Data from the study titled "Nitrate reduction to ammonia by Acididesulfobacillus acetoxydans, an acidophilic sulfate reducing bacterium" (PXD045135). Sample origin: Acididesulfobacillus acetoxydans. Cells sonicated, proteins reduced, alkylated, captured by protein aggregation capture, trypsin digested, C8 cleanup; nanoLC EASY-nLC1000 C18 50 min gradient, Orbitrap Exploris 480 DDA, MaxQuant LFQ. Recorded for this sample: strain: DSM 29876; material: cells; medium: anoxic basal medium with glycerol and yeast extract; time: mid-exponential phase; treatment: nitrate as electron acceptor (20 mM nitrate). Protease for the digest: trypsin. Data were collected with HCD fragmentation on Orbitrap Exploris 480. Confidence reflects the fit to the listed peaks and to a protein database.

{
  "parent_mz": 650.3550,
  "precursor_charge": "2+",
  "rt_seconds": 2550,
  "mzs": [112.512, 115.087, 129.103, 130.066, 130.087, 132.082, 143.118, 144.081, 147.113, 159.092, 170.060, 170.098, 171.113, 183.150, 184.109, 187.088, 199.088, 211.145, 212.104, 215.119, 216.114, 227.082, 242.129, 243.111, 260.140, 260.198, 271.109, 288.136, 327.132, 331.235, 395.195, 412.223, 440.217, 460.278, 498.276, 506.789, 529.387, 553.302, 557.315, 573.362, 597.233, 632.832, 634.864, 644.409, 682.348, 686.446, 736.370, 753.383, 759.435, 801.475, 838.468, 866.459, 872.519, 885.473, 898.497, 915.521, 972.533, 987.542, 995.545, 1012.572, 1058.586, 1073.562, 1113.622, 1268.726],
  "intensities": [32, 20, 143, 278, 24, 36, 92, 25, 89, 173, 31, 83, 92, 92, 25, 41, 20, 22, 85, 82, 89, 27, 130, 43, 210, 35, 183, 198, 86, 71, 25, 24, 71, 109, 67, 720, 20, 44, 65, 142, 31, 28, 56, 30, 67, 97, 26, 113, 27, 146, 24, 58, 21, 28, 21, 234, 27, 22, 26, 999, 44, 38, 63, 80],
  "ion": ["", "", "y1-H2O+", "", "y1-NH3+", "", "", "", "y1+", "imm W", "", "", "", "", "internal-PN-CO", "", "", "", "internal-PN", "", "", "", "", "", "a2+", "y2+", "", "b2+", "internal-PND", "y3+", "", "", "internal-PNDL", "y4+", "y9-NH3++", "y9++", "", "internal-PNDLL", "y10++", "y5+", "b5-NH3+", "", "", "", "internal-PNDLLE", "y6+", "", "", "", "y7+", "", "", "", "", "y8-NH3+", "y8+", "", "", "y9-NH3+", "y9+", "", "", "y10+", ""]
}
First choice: WTPNDLLEALK
P(correct): 0.99
Modifications: none; Formula: C60H94N14O18; Calculated monoisotopic mass: 1298.6871 Da; Explained intensity: 66%; Bond coverage: 10 of 10; Species: Acididesulfobacillus acetoxydans; Observed mass: 1298.695 Da; Residues the ladder does not order: none
Another precursor seems to contribute: GLAPLSDGVQMMKPIADLDDLLKR, charge 4, m/z 649.86; its peaks: b2+ 171.113, y4+ 529.387, y5+ 644.409, y6+ 759.435, y7+ 872.519, y9+ 1058.586, y11+ 1268.726